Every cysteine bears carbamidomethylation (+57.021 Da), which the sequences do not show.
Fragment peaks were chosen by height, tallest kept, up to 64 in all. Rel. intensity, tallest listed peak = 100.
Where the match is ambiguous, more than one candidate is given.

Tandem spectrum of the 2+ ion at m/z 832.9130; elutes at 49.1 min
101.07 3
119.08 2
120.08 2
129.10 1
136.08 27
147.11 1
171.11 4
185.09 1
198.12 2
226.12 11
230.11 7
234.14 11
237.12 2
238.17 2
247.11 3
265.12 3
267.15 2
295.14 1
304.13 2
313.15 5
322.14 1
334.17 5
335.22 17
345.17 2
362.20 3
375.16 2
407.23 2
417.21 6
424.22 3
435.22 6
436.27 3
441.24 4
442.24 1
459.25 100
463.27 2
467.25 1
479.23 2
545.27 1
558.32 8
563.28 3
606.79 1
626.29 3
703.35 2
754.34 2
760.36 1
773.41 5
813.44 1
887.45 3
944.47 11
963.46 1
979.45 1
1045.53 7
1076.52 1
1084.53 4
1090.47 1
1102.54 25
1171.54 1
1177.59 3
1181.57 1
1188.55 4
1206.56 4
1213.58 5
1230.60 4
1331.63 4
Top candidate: LGYTQGTGNSQVPQSK
Confidence in the match: 99%
Elemental formula: C70H113N21O26
Bonds covered: 14 of 15
Protein match: Cyclin-dependent kinase 2-associated protein 1 (CDK2AP1, O14519)
Position in protein: 47-62
Species: Homo sapiens
Precursor neutral mass: 1663.811 Da
Fragment ions:
147.11	y1
234.14	y2
362.20	y3
459.25	y4
558.32	y5
773.41	y7
887.45	y8
944.47	y9
1045.53	y10
1102.54	y11
1230.60	y12
171.11	b2
334.17	b3
435.22	b4
563.28	b5
979.45	b10
1206.56	b12
129.10	y1-H2O
345.17	y3-NH3
441.24	y4-H2O
1084.53	y11-H2O
1213.58	y12-NH3
606.79	y12-H2O++
417.21	b4-H2O
545.27	b5-H2O
703.35	b7-H2O
760.36	b8-H2O
1090.47	b11-NH3
1188.55	b12-H2O
407.23	a4
198.12	int PQ-CO
226.12	int PQ
230.11	int TQ
237.12	int YT-CO
247.11	int YT-H2O
265.12	int YT
304.13	int GYT-H2O
313.15	int PQS
322.14	int GYT
101.07	imm. Q
136.08	imm. Y

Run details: The sample under study is from Homo sapiens. The sample: material: cultured cells; method: SILAC triplex (light, medium, heavy), Q Exactive HCD DDA; mixed cell types: embryonic stem cells, embryonic stem cell-derived MSC, bone marrow-derived MSC; extract: chromatin-bound protein fraction; fraction: 12. Fragmentation was carried out by HCD.